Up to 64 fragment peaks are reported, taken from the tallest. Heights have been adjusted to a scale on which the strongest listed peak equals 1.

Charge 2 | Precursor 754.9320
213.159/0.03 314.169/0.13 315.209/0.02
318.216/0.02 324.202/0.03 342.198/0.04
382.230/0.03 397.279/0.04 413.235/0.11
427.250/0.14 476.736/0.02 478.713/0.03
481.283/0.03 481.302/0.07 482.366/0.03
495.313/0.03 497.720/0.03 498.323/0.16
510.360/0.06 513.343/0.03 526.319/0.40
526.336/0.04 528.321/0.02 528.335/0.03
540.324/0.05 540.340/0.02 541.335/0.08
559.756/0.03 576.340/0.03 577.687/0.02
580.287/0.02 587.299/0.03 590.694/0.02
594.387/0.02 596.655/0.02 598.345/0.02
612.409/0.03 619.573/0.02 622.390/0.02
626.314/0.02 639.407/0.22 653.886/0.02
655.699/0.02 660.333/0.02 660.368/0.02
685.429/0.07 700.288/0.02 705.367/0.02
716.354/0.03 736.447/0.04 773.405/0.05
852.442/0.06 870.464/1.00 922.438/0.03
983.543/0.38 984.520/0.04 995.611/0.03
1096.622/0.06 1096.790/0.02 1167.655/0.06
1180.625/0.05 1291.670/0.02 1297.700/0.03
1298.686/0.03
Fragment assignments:
660.333 → y6
773.405 → y7 +L
870.464 → y8 +P
983.543 → y9 +L
1096.622 → y10 +L
1167.655 → y11 +A
213.159 → b2 +VL
342.198 → b3 +E
413.235 → b4 +A
526.319 → b5 +L
639.407 → b6 +L
736.447 → b7 +P
852.442 → y8-H2O
498.323 → a5
314.169 → int. LEA
427.250 → int. LEAL
Assignment: VLEALLPLGDLEAR
Reliability: 0.99
Formula: C68H117N17O21
Theoretical neutral mass: 1507.8610 Da
Error: -7.6 ppm
Intensity explained: 66%
Bonds covered: 7 of 13
Protein: Fatty acid synthase (FASN, Q71SP7)
Position in protein: 2385-2398
Neutral mass: 1507.849 Da
Stretches of unproven order: V1-L2, G9-R14

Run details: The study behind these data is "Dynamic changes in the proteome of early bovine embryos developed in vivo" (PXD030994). The sample is from Bos taurus. Embryo pools lysed, reduced, alkylated and Trypsin/LysC digested with PreOmics iST kit; one embryo-equivalent (~300 ng) on Aurora C18 nanoLC column, 120 min gradient, timsTOF Pro DDA-PASEF; spectral counting quantification. Experimental condition: strain: Holstein (donor dams); material: pooled embryos; setting: developed in vivo; time: 8-12 cell stage. Proteolysis: trypsin. Instrument = timsTOF Pro.